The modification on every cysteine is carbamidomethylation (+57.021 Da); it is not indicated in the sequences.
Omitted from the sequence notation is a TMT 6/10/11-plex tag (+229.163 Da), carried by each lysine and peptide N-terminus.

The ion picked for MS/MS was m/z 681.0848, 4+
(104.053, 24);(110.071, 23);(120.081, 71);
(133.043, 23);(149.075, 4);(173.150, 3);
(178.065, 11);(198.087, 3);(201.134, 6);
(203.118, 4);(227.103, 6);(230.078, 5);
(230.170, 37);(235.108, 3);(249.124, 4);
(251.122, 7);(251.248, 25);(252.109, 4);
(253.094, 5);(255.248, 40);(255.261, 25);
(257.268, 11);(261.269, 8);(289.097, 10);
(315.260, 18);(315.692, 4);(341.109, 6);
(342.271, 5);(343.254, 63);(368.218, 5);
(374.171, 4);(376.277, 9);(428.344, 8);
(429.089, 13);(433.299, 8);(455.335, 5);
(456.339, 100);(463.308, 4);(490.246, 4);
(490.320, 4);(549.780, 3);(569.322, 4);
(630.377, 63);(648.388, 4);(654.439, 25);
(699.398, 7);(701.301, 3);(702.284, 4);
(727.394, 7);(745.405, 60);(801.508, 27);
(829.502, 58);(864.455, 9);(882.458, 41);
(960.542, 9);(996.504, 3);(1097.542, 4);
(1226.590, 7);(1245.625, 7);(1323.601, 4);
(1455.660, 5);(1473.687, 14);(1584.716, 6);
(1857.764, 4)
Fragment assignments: 376.277 y1 +K; 433.299 y2 +G; 490.320 y3 +G; 648.388 y5 +GT; 745.405 y6 +N(-nh3); 882.458 y7 +H; 996.504 y8 +N; 1097.542 y9 +T; 1473.687 y13; 343.254 b1 +I; 456.339 b2 +I; 829.502 b5 +PEF; 960.542 b6 +M; 630.377 y5-18; 315.692 y5-18^2; 727.394 y6-18; 864.455 y7-18; 490.246 y8-17^2; 1584.716 y14-17; 315.260 a1; 428.344 a2; 801.508 a5; 227.103 int PE; 230.078 int GGD; 249.124 int FT; 252.109 int NH; 289.097 int CQ; 374.171 int PEF; 104.053 imm(M); 110.071 imm(H); 120.081 imm(F); 133.043 imm(C(cam)); 230.170 cleaved tag
Suggested sequence: IIPEFMCQGGDFTNHN(-nh3)GTGGK
Estimated probability: 0.75
Neutral mass: 2720.310 Da

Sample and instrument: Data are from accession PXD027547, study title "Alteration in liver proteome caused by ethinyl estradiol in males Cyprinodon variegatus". organism=Cyprinodon variegatus. The study asks how the synthetic estrogen ethinyl estradiol changes the liver proteome of adult male sheepshead minnow. Fish were exposed to 100 ng/L ethinyl estradiol or a DMSO solvent control for 7 days. Five pools per treatment, each of three fish, were labelled in one TMT10-plex set and split into 8 fractions. Conditions of this sample: run type: fraction series; material: liver; sex: male; TMT mix: 5 ethinyl estradiol 100 ng/L pools and 5 solvent control (DMSO) pools; time: 7 days exposure. Peptides were generated by digestion with trypsin. Instrument used: LTQ Orbitrap Elite.